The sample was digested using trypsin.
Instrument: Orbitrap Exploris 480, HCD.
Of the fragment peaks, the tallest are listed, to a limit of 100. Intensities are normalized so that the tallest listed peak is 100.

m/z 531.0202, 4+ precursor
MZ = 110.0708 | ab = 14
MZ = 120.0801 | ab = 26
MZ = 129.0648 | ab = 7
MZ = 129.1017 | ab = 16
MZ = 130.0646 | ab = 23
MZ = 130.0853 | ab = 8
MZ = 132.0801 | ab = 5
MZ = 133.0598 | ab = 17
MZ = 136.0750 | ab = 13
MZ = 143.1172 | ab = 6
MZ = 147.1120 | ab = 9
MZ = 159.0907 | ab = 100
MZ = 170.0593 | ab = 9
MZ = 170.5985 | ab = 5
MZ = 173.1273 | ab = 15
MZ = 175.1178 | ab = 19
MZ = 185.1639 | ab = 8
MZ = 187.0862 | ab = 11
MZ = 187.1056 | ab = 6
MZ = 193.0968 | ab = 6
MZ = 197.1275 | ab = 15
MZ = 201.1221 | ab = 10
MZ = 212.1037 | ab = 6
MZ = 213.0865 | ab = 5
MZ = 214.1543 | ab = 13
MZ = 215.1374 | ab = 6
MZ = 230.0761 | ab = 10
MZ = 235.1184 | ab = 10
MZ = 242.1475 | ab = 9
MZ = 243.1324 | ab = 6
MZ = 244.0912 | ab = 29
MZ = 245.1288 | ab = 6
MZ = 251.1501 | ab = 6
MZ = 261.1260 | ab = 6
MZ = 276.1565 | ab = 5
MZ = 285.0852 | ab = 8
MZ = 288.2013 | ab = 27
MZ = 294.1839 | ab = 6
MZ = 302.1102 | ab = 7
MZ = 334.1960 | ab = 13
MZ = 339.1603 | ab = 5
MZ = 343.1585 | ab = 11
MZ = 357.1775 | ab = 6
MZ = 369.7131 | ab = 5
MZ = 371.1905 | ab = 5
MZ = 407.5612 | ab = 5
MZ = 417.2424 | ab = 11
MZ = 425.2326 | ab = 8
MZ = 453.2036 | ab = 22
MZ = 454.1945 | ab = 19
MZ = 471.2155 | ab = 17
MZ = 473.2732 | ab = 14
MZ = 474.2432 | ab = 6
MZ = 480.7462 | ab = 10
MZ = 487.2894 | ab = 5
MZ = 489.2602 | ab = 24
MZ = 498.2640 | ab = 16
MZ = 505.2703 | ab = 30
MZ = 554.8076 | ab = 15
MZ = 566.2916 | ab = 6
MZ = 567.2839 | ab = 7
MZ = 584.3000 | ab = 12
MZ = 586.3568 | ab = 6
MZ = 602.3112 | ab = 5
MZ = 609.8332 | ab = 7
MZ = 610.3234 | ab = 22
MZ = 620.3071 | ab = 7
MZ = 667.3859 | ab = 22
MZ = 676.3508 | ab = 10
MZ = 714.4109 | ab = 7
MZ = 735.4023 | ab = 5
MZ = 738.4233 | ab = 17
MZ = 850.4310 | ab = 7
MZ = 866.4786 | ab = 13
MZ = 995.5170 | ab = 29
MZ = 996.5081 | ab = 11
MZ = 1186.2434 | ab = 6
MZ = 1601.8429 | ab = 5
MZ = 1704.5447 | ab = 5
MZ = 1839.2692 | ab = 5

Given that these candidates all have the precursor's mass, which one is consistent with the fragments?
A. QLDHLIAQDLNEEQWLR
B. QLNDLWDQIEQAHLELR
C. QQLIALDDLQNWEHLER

Chosen: B (QLNDLWDQIEQAHLELR).

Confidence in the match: 99%
Labelled peaks:
- H immonium, 110.0708
- W immonium, 159.0907
- y(1), 175.1178
- a(2), 214.1543
- IE-CO internal, 215.1374
- ND internal, 230.0761
- b(2), 242.1475
- IE internal, 243.1324
- DQ internal, 244.0912
- HL internal, 251.1501
- y(2), 288.2013
- WD internal, 302.1102
- y(5)++, 334.1960
- b(3)-NH3, 339.1603
- LND internal, 343.1585
- DQI internal, 357.1775
- y(6)++, 369.7131
- QIE internal, 371.1905
- y(3), 417.2424
- y(7)-NH3++, 425.2326
- b(4)-H2O, 453.2036
- b(4)-NH3, 454.1945
- b(4), 471.2155
- y(8)-H2O++, 489.2602
- y(8)++, 498.2640
- y(9)++, 554.8076
- b(5)-H2O, 566.2916
- b(5), 584.3000
- y(10)-H2O++, 609.8332
- y(10)-NH3++, 610.3234
- y(5), 667.3859
- y(11)++, 676.3508
- y(6), 738.4233
- y(7), 866.4786
- y(8), 995.5170